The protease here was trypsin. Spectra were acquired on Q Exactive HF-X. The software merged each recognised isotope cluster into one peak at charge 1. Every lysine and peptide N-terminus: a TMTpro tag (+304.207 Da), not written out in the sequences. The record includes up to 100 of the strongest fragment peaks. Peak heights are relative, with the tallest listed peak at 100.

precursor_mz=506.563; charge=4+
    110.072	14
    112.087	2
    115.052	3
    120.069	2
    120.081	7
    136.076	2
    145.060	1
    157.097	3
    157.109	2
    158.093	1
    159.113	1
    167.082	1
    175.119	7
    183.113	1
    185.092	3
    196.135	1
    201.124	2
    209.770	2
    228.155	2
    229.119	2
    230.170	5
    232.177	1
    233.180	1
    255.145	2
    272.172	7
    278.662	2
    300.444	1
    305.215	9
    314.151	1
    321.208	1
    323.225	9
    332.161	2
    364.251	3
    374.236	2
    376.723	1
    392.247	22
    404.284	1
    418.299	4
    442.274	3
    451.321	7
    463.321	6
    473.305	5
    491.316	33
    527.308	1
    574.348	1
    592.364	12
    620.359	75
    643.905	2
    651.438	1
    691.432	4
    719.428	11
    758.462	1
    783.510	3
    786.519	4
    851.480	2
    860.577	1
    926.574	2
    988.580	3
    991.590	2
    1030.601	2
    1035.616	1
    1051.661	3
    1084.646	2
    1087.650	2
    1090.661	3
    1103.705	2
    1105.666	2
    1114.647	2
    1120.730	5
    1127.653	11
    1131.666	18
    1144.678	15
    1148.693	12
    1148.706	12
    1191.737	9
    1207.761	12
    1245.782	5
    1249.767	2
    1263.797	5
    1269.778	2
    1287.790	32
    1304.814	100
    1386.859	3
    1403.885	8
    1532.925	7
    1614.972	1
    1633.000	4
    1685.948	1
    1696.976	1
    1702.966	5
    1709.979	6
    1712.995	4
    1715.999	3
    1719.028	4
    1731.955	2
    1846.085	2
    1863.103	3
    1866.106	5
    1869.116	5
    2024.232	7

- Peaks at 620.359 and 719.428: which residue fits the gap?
  The residue mass of valine (V) is 99.068, which matches the gap of 99.069.

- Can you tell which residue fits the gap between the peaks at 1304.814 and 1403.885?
  The spacing comes out at 99.071. That corresponds to valine (V), residue mass 99.068.

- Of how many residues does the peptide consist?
  12 residues in total.

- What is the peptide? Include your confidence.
  1. SVEVPSFLKRPR	confident

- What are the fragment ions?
  112.087 = imm. R-NH3; 120.081 = imm. F; 157.097 = int. PS-CO; 157.109 = y1-H2O; 158.093 = y1-NH3; 167.082 = int. PS-H2O; 175.119 = y1; 185.092 = int. PS; 201.124 = int. VE-CO; 229.119 = int. VE; 255.145 = y2-NH3; 272.172 = y2; 305.215 = whole tag; 314.151 = int. PSF-H2O; 332.161 = int. PSF; 364.251 = a1; 392.247 = b1; 463.321 = a2; 473.305 = b2-H2O; 491.316 = b2; 592.364 = a3; 620.359 = b3; 643.905 = y8-H2O++; 691.432 = a4; 719.428 = b4; 860.577 = y4; 1103.705 = y6-NH3; 1120.730 = y6; 1207.761 = y7; 1287.790 = y8-NH3; 1304.814 = y8; 1386.859 = y9-NH3; 1403.885 = y9; 1532.925 = y10; 1614.972 = y11-NH3